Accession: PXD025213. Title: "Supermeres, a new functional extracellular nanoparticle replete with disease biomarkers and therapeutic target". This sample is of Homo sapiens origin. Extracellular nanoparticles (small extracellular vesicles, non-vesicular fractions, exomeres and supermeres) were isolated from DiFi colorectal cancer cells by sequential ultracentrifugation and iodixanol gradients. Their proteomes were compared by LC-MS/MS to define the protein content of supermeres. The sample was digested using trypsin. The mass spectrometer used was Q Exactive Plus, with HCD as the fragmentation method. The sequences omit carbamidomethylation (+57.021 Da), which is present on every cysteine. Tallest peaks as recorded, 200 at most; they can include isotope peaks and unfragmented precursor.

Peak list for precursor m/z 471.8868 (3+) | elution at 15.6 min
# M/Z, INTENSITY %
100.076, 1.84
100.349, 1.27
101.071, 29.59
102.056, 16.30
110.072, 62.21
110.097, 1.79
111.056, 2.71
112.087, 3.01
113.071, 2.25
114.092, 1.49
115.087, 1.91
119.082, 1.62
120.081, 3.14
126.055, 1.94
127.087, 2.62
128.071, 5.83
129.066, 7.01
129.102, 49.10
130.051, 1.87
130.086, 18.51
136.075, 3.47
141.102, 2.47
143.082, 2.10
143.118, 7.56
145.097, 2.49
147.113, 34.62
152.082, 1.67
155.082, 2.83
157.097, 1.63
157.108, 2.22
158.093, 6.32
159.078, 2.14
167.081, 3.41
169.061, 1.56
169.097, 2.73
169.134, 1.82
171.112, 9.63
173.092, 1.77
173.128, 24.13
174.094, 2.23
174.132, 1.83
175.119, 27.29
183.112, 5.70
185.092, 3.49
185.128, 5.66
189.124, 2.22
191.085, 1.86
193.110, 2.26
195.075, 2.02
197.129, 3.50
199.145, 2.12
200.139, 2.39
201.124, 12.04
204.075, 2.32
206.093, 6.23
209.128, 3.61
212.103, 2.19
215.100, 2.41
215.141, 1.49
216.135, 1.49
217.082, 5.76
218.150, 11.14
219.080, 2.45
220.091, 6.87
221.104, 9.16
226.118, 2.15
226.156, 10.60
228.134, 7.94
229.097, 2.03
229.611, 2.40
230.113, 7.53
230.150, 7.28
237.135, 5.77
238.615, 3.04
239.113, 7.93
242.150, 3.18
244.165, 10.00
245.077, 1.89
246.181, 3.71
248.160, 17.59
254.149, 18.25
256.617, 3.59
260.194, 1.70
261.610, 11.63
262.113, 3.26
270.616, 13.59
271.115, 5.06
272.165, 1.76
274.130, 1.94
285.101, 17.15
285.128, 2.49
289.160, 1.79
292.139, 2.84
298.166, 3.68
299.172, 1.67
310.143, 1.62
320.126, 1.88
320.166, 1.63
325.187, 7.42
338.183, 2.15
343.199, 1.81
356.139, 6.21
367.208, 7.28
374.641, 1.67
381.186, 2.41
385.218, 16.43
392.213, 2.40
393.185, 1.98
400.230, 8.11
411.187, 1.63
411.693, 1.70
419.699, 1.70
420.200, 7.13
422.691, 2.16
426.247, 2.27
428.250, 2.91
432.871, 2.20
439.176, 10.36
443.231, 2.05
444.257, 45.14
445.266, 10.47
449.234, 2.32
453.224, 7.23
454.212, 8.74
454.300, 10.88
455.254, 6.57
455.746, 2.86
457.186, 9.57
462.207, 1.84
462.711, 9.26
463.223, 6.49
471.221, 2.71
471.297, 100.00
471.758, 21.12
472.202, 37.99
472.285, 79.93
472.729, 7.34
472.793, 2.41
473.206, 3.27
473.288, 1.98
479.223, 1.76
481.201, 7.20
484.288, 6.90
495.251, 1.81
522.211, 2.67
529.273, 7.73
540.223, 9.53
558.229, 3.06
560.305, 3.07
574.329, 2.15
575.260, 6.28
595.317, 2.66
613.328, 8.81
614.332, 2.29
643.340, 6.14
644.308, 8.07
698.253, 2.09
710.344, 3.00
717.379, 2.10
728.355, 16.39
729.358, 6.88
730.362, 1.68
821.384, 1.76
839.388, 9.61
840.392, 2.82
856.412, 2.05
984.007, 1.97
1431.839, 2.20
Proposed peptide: HM[Oxidation]ATTQDEVHTK, firm
Modifications: oxidation on M2; Chemical formula: C57H92N18O22S; Monoisotopic mass: 1412.6354 Da; Precursor mass error: +2.2 ppm; Bond coverage: 10 of 11; Protein: Lymphocyte antigen 75 (LY75, O60449); Species: Homo sapiens; Measured neutral mass: 1412.639 Da; Order taken from the database: H1-M2
Annotated peaks: imm(H) = 110.07, y1-18 = 129.10, QDEV internal = 472.20, y1 = 147.11, imm(Q) = 101.07, y1-17 = 130.09, y2 = 248.16, b2 = 285.10, y3 = 385.22, y6 = 728.36, imm(E) = 102.06, b5-18^2+ = 270.62, b4-18 = 439.18, y7-17 = 839.39, b4 = 457.19, b5-18 = 540.22, b2-64 = 221.10, y5 = 613.33, y3-18 = 367.21, y2-18 = 230.15, DEVH internal = 481.20, y7-17^2+ = 420.20, y4 = 484.29, y6 iso1 = 729.36, b4-18^2+ = 220.09, b3 = 356.14, b5-18^2+ iso1 = 271.12, y5-18^2+ = 298.17, b5 = 558.23, y6-18 = 710.34, b3-64 = 292.14, y7-17 iso1 = 840.39, y5-18 = 595.32, y5 iso1 = 614.33, y3^2+ = 193.11, VHT internal = 338.18, y7 = 856.41, b4^2+ = 229.10, b4-64 = 393.19, M[Oxidation]AT internal = 320.13, y6 iso2 = 730.36